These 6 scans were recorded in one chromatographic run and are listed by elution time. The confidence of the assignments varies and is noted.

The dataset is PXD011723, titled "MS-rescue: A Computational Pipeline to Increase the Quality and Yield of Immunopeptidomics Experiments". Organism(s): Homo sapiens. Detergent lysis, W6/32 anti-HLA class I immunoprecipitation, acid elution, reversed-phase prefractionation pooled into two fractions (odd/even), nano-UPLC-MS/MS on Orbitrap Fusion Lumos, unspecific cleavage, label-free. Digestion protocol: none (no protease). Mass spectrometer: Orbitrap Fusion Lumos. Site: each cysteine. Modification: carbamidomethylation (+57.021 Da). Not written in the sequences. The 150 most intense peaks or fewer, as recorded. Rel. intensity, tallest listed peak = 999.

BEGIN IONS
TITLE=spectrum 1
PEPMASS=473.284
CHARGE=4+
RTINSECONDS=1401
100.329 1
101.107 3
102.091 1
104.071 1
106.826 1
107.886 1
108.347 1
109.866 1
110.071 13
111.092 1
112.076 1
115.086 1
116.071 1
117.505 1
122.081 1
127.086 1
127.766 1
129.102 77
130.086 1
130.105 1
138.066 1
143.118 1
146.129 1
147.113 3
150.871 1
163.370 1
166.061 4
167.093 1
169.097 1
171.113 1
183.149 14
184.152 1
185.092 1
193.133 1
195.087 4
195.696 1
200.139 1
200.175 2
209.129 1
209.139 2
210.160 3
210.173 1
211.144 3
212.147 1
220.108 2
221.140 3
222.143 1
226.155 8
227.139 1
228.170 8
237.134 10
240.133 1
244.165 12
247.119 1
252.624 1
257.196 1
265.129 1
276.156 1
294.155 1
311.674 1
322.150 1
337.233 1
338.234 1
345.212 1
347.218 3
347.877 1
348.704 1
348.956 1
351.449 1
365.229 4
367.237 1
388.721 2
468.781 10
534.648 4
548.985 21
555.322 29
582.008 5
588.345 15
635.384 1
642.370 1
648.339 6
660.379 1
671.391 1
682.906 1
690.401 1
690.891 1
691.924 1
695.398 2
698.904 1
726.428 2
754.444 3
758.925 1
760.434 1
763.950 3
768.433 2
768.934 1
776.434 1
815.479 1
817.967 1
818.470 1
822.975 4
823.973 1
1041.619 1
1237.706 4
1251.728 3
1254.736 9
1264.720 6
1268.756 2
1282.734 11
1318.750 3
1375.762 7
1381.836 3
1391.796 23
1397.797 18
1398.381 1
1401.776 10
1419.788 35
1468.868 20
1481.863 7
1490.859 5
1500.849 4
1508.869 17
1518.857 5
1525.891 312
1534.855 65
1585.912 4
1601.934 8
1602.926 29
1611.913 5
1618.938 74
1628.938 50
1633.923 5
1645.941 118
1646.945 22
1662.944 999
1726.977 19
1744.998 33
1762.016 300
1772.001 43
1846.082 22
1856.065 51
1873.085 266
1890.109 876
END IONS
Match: no peptide assigned

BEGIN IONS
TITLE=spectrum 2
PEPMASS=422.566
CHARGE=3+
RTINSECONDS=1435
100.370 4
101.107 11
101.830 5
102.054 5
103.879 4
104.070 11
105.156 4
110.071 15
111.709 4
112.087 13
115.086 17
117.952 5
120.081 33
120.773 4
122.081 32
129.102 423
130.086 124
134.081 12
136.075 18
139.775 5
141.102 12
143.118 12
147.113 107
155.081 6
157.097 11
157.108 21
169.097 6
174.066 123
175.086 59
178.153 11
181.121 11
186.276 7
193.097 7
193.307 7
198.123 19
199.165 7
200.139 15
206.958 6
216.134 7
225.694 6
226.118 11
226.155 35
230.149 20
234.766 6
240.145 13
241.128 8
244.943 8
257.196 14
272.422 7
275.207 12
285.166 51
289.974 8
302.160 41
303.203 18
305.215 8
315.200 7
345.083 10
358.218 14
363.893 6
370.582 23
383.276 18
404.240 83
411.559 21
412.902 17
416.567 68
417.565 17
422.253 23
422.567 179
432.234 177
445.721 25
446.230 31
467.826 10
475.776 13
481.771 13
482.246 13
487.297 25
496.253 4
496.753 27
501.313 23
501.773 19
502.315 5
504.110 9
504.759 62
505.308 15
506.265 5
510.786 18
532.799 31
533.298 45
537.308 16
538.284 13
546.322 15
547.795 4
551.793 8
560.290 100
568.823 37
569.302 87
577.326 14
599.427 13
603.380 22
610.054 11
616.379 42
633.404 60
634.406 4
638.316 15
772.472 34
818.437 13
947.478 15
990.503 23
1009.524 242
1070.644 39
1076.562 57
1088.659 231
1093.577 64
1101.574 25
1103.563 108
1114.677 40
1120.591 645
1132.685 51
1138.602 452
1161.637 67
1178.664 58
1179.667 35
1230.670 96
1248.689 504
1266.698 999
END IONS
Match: unassigned

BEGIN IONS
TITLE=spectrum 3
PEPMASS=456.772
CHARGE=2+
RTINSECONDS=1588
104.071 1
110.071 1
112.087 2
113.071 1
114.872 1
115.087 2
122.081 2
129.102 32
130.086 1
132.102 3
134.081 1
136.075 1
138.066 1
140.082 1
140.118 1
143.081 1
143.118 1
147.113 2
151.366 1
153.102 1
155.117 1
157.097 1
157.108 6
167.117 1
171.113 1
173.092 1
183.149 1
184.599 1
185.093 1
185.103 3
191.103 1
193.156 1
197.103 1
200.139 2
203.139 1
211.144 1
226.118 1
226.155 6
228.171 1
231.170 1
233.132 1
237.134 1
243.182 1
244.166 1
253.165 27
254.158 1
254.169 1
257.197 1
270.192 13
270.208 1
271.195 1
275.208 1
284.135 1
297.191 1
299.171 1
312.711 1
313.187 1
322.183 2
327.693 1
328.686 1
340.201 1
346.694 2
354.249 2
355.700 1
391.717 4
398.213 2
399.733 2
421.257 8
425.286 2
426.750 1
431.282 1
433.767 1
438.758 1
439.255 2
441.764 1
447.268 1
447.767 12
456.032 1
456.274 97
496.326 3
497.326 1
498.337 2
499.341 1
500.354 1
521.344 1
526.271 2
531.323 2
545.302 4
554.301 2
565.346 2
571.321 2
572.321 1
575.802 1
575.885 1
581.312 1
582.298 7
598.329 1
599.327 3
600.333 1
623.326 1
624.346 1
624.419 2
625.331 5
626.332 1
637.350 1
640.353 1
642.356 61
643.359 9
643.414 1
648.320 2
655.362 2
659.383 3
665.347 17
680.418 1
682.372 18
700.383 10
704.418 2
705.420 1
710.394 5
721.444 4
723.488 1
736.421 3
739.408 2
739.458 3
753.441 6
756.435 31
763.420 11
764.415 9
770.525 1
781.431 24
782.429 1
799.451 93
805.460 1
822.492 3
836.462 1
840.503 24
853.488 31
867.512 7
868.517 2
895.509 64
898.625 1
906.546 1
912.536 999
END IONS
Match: RPQSGRVL 90%
Annotation: 132.10: y1, 231.17: y2, 531.32: y5, 659.38: y6, 756.44: y7, 254.16: b2, 526.27: b5, 682.37: b6, 781.43: b7, 642.36: y6-NH3, 739.41: y7-NH3, 237.13: b2-NH3, 665.35: b6-NH3, 763.42: b7-H2O, 447.77: precursor-H2O^2, 912.54: precursor, 112.09: Imm-R-NH3, 643.36: y6-NH3 iso1, 782.43: b7 iso1

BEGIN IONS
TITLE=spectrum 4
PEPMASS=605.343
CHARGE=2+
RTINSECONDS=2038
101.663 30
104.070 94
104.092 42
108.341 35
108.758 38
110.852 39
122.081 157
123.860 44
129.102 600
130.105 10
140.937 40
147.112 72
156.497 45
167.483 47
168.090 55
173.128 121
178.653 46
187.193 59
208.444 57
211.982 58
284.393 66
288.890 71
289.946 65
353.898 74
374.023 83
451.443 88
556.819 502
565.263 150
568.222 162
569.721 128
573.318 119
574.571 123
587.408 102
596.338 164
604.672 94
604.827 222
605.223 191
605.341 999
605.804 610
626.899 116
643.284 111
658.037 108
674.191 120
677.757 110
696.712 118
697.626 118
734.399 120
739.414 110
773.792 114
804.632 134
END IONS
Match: not identified

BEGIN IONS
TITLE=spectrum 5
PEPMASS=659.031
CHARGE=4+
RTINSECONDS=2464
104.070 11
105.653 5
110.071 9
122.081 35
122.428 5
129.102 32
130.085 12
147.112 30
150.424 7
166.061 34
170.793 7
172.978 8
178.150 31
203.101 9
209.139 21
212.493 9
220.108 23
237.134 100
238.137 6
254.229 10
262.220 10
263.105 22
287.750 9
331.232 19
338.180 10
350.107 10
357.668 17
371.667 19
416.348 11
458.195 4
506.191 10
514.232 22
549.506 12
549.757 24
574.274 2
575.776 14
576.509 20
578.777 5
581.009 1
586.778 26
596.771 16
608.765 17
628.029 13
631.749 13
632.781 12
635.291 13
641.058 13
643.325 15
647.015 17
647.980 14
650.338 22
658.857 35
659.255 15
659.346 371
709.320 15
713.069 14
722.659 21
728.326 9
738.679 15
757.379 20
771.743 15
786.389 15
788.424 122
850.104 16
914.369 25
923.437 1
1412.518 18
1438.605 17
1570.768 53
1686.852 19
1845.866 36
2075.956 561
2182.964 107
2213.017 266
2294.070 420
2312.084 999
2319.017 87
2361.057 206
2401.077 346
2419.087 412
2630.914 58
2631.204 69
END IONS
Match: unidentified

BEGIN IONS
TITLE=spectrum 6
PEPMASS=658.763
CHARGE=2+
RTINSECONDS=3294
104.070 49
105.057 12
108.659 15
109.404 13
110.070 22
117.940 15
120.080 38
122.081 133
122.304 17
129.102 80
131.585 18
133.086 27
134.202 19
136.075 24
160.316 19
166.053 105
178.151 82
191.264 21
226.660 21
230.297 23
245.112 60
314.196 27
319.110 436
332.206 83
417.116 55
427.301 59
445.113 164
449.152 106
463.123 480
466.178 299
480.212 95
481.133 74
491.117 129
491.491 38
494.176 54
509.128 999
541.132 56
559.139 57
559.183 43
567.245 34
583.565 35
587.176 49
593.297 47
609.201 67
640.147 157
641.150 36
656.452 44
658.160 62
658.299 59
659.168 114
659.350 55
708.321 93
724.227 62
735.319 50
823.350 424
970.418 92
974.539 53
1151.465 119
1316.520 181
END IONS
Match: no peptide assigned